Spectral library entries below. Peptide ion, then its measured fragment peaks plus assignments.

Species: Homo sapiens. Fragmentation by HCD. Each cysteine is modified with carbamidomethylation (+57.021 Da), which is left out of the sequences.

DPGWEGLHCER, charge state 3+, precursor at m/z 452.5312
110.07 84 (immonium H)
112.09 5 (immonium R-17)
120.08 46
125.07 20
127.05 9
127.09 14 (internal-PG-28)
129.10 32
130.06 23
130.09 10
132.08 40
136.07 9
143.12 12
147.11 13
155.08 12 (internal-PG)
156.08 5
158.09 5 (y1-17)
159.09 51 (immonium W)
167.08 15
170.06 16
175.12 74 (y1)
185.09 100 (a2)
187.07 5 (internal-EG)
187.09 17
187.14 9
194.11 9
195.08 18 (b2-18)
199.09 5
199.18 5
201.12 9
210.09 9
213.09 32 (b2)
216.11 53 (internal-GW-28)
235.07 16
244.11 75 (internal-GW)
252.10 10 (b3-18)
258.09 10
270.11 16 (b3)
301.13 91 (y4^2)
304.16 17 (y2)
307.11 15
308.12 19
316.13 8 (internal-WE)
331.13 59
357.67 12 (y5^2)
373.15 9 (internal-GWE)
386.18 57 (y6^2)
395.83 17
414.19 40 (y10^3)
417.23 8
430.17 8 (internal-GWEG)
440.85 17
441.19 10
441.70 64 (y7-18^2)
450.70 33 (y7^2)
464.19 78 (y3)
535.23 29 (y8-17^2)
543.74 14 (y8^2)
572.25 50 (y9^2)
601.25 82 (y4)
673.37 5
714.33 11 (y5)
771.35 70 (y6)
882.39 10 (y7-18)
900.40 55 (y7)
Confidence in the match: 0.99

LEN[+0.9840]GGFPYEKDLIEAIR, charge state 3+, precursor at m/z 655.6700
110.07 27
120.08 100 (immonium F)
129.10 30
130.06 6
130.09 11
133.04 5
136.08 32 (immonium Y)
143.08 6
143.12 5
147.11 5
157.13 7
159.09 27
169.10 5
170.06 6
171.11 6
171.15 7
173.13 26
175.12 23 (y1)
197.13 5
199.11 15
200.10 12
201.12 13
215.14 56 (a2)
227.10 38
230.08 11 (internal-N[+0.9840]GG)
233.13 11 (internal-PY-28)
240.14 9
243.13 23 (b2)
244.17 5
261.12 10 (internal-PY)
297.16 5
340.19 6
349.15 9
371.62 5
407.14 14
457.23 5
469.66 18
488.28 11 (y4)
520.18 17
534.18 12
579.17 6
589.73 5
607.16 12
625.84 5
628.42 6
646.28 21
646.77 17
671.42 5
673.87 55 (y11^2)
694.36 5
712.36 6
714.45 5 (y6)
743.33 14
770.23 6
804.42 11 (y14^2)
829.48 16 (y7)
841.26 36
861.94 24 (y15^2)
913.47 15
926.46 11 (y16^2)
957.57 6 (y8)
1067.36 14
1086.62 7 (y9)
1346.72 27 (y11)
Confidence in the match: 0.99

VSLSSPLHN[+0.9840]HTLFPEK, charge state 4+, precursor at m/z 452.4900
110.07 10 (immonium H)
111.09 2
120.08 8 (immonium F)
128.11 2
129.10 13 (y1-18)
130.09 15 (y1-17)
136.08 5
147.08 2 (internal-SS-28)
147.11 20 (y1)
155.12 5
157.06 2 (internal-SS-18)
159.11 23 (a2)
173.13 100 (internal-SL-28)
175.07 2 (internal-SS)
183.11 7 (internal-SL-18)
183.15 6
187.11 12 (b2)
199.11 8 (internal-PE-28)
201.12 20 (internal-SL)
215.14 2 (internal-TL)
225.12 2
227.10 18 (internal-PE)
240.14 2
251.15 2 (internal-LH)
253.10 7 (internal-HN[+0.9840])
254.12 2
258.15 7 (y2-18)
270.15 6
272.18 3
276.16 3 (y2)
280.17 2
355.20 6 (y3-18)
369.13 10
373.21 71 (y3)
411.18 9
463.23 6 (internal-PLHN[+0.9840])
472.22 2
502.27 3 (y4-18)
520.28 20 (y4)
522.28 2
562.28 5 (y9^2)
585.30 2
586.29 2
614.30 3
633.37 3 (y5)
658.36 2
667.36 3 (y11^2)
733.35 2
746.37 2
751.36 3
754.89 5
814.42 3
853.46 2 (y7-18)
871.47 6 (y7)
961.49 8
970.49 4
986.50 9 (y8)
987.49 4
1030.51 2
1048.52 2
1117.55 6
1123.56 5 (y9)
1135.57 5
1136.56 5
Confidence in the match: 0.90

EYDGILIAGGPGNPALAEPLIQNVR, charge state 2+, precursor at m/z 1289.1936
175.12 10 (y1)
221.63 7
243.13 5
258.15 5
275.10 6 (b2-18)
284.20 9 (internal-GIL)
286.14 14 (internal-DGI)
336.12 5 (internal-YDG)
388.23 6 (y3)
390.13 8 (b3-18)
399.22 10 (internal-DGIL)
404.18 6
410.30 5
415.18 9
421.21 6
426.30 7
444.31 8
447.15 13 (b4-18)
449.20 5 (internal-YDGI)
462.32 6
465.16 7 (b4)
516.29 23 (y4)
528.26 7
532.24 18
533.23 10
550.25 18 (a5)
560.23 18 (b5-18)
578.25 20 (b5)
611.38 9
613.38 5
629.38 9 (y5)
646.31 7
649.28 3
663.34 11 (a6)
673.32 15 (b6-18)
691.33 21 (b6)
735.37 3
762.36 7
804.41 9 (b7)
839.51 79 (y7)
968.56 27 (y8)
1012.52 3
1039.59 33 (y9)
1152.67 19 (y10)
1160.57 5
1223.70 6 (y11)
1245.67 9
1271.63 8
1303.74 5 (y12-17)
1320.77 100 (y12)
1322.75 9
1434.81 9 (y13)
1491.81 5 (y14)
1588.88 42 (y15)
1590.86 8
1645.90 30 (y16)
1646.92 19
1647.88 5
1702.93 69 (y17)
1773.96 79 (y18)
1775.93 15
1887.04 21 (y19)
2000.14 10 (y20)
2001.11 10
Confidence in the match: 0.99

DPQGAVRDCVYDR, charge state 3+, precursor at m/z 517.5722
110.07 5
112.09 8 (immonium R-17)
115.09 7
125.07 10
129.10 12
132.08 4
133.04 12 (immonium C(cam))
136.08 52 (immonium Y)
147.11 5
158.09 10 (y1-17)
167.08 7
175.12 65 (y1)
185.09 31 (a2)
187.14 20
195.08 13 (b2-18)
213.09 14 (b2)
216.13 7
226.12 6 (internal-PQ)
229.12 7
230.11 4
237.12 4
249.16 11
255.11 7
265.12 4
272.13 33 (y2-18)
289.16 100
306.11 7
323.13 5 (b3-18)
341.15 5 (b3)
372.19 5
376.16 9
400.19 6
430.72 6
440.87 12
453.21 11 (y3)
473.55 9
479.23 11 (y12^3)
482.23 5
492.22 7 (y7^2)
499.26 7
500.25 23
501.24 13
506.22 7
529.24 32
539.23 11
541.76 9 (y8^2)
577.27 10 (y9^2)
580.31 6
605.78 93 (y10^2)
612.32 5
637.82 19
642.32 7
660.81 5 (y11-18^2)
661.30 38 (y11-17^2)
669.81 45 (y11^2)
674.81 4
702.29 7
712.31 6 (y5)
719.35 10
725.36 6
743.37 4
803.34 5
827.34 5 (y6)
1036.46 8
Confidence in the match: 0.99